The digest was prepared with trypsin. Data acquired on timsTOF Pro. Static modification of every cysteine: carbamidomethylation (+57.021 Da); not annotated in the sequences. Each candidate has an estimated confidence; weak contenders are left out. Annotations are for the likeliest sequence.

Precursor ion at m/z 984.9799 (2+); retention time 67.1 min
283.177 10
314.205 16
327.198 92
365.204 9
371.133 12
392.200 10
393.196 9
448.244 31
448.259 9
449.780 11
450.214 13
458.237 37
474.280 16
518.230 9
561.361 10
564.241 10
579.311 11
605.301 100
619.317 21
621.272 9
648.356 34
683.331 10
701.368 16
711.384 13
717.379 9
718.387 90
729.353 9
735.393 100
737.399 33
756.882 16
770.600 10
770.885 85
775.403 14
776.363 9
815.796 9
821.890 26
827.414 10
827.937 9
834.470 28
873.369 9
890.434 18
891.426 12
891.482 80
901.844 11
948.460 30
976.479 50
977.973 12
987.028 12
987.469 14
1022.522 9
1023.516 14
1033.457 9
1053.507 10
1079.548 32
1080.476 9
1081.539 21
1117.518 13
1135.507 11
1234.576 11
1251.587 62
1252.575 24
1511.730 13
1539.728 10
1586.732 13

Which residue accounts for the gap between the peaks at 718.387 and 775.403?
The spacing comes out at 57.016. That corresponds to glycine (G), residue mass 57.021.

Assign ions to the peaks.
448.24 → y4+
648.36 → y6+ +TV
735.39 → y7+ +S
834.47 → y8+ +V
891.48 → y9+ +G
1022.52 → y10+ +M
1079.55 → y11+ +G
1251.59 → y13+ +GD
1511.73 → y15+ +FL
821.89 → y16++ +M
327.20 → b3+ +NVI
458.24 → b4+ +M
605.30 → b5+ +F
718.39 → b6+ +L
775.40 → b7+ +G
890.43 → b8+ +D
1135.51 → b11+ +GMG
1234.58 → b12+ +V
717.38 → y7-H2O+
701.37 → b6-NH3+
1117.52 → b11-H2O+
976.48 → p-NH3++

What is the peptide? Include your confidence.
NVIMFLGDGMGVSTVTATR
Confidence: 90%

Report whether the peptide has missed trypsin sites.
Zero missed sites.

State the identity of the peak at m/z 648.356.
The peak at m/z 648.356 belongs to y6+, i.e. the last 6 residues (TVTATR), charge 1+.

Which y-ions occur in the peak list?
y4, y6, y7, y8, y9, y10, y11, y13, y15 and y16.